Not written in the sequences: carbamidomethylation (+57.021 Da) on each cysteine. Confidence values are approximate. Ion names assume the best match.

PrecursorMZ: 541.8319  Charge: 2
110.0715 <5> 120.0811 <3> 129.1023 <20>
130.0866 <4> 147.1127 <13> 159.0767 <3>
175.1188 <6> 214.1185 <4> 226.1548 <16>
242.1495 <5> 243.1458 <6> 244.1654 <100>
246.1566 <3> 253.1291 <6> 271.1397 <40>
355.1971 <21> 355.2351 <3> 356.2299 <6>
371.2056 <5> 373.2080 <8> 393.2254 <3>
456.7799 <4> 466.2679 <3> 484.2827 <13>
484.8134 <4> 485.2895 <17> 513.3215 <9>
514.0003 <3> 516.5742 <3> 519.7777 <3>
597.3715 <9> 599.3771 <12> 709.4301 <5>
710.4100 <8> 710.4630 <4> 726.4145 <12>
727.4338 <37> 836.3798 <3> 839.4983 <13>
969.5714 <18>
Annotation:
  147.1127 y1 +K
  244.1654 y2 +P
  373.2080 y3 +E
  599.3771 y5 +LL
  727.4338 y6 +Q
  969.5714 y7 +K(gg)
  485.2895 y7^2
  356.2299 b2 +IK(gg)
  484.2827 b3 +Q
  597.3715 b4 +L
  839.4983 b6 +LE
  129.1023 y1-H2O
  130.0866 y1-NH3
  226.1548 y2-H2O
  355.1971 y3-H2O
  709.4301 y6-H2O
  710.4100 y6-NH3
  242.1495 int(QL)
  355.2351 int(QLL)
  371.2056 int(K(gg)Q)
Peptide matches:
#1 IK(gg)QLLEPK: very strong, 99%
Modified residues: a diglycine remnant of ubiquitin on K2 | Molecular formula: C49H87N13O14 | Share of listed intensity explained: 72% | Cleavages seen: 7 of 7 | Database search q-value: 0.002 | Protein match: 60s ribosomal protein l20 (A0A0F7SYB0) | Position in protein: 180-187 | Organism: Phaffia rhodozyma | Cleavage: one end was not made by the enzyme | Order not fixed by the main ion series: none

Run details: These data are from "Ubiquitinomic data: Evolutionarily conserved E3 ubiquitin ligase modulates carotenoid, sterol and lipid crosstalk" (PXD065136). Species sampled: Phaffia rhodozyma. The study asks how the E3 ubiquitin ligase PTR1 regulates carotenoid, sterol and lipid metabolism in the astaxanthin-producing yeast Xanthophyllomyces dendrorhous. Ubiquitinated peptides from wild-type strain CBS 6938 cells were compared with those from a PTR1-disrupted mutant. Proteins were proteolysed with trypsin. Acquired on Q Exactive HF-X with HCD.